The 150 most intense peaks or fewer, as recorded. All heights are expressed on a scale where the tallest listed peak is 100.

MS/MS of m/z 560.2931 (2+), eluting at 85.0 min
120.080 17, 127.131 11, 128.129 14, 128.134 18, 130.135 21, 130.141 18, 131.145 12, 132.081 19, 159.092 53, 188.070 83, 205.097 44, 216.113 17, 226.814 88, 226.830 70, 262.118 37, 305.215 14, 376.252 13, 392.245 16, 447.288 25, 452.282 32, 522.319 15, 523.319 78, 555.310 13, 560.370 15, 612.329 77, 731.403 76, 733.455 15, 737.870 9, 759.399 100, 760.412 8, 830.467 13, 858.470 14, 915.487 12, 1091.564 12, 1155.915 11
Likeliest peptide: [TMTpro]-SYGFVGW - very high, 99%
Precursor error: -0.4 ppm | Cleavages seen: 6 of 6 | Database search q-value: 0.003 | Species: Bdellovibrio bacteriovorus
Matched peaks: 120.08 -> imm. F, 127.13 -> reporter ion, 128.13 -> reporter ion, 128.13 -> reporter ion, 130.14 -> reporter ion, 130.14 -> reporter ion, 131.15 -> reporter ion, 159.09 -> imm. W, 205.10 -> y(1), 262.12 -> y(2), 305.22 -> cleaved tag, 392.25 -> b(1), 555.31 -> b(2), 612.33 -> b(3), 731.40 -> a(4), 759.40 -> b(4), 830.47 -> a(5), 858.47 -> b(5), 915.49 -> b(6)

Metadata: For digestion, trypsin was used. Tandem mass spectra were obtained on Orbitrap Fusion Lumos.